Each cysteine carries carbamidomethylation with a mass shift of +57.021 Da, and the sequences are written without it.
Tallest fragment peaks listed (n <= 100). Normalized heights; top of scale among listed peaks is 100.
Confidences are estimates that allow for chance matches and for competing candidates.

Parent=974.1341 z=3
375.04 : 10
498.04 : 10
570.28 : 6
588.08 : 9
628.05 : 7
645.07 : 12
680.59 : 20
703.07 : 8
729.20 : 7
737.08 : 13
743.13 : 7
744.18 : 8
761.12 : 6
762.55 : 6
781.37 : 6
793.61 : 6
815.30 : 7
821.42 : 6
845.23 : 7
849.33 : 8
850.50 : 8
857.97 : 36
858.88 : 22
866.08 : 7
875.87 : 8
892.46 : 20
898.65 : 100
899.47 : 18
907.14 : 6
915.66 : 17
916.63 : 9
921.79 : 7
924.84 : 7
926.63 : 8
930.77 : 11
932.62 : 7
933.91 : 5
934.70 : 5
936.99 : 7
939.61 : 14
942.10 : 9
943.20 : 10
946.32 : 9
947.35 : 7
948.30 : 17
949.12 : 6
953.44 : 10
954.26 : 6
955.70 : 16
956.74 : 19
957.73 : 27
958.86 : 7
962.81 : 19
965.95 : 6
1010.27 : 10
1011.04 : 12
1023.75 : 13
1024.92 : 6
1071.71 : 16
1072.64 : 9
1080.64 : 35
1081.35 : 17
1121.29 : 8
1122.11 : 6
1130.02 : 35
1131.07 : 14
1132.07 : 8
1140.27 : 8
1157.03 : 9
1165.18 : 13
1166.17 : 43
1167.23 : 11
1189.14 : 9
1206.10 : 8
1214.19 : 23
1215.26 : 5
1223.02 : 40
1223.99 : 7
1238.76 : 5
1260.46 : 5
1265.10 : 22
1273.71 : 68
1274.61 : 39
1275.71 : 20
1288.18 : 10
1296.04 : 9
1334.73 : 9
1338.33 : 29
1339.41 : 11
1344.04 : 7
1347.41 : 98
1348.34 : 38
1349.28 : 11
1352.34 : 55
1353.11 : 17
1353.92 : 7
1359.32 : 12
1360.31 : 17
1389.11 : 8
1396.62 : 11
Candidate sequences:
* NLFTDAVNTDDKNIGYEGSYDKLEAK | confident, 99%
Modifications: none
Calculated monoisotopic mass: 2919.3774 Da
Precursor error: +1.0 ppm
Explained intensity: 37%
Cleavages seen: 13 of 25
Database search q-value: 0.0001
Precursor neutral mass: 2919.380 Da
Order not fixed by the main ion series: N1-L2, D5-A6, T9-D10, G15-G18, S19-E24, A25-K26
Annotation:
* 898.65 = y24+++
* 1347.41 = y24++
* 1273.71 = y23++
* 1352.34 = b24++
* 1223.02 = y22++
* 857.97 = y15++
* 1080.64 = y19++
* 1130.02 = y20++
* 680.59 = y12++
* 915.66 = y16++
* 737.08 = y13++
* 1023.75 = y18++
* 375.04 = b3
* 953.44 = y8
* 1334.73 = b12
* 954.26 = y8 isotope
* 781.37 = b14++

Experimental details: Proteolysis: trypsin. Fragment ions were generated by CID. Fragment tolerance: 0.5 m/z.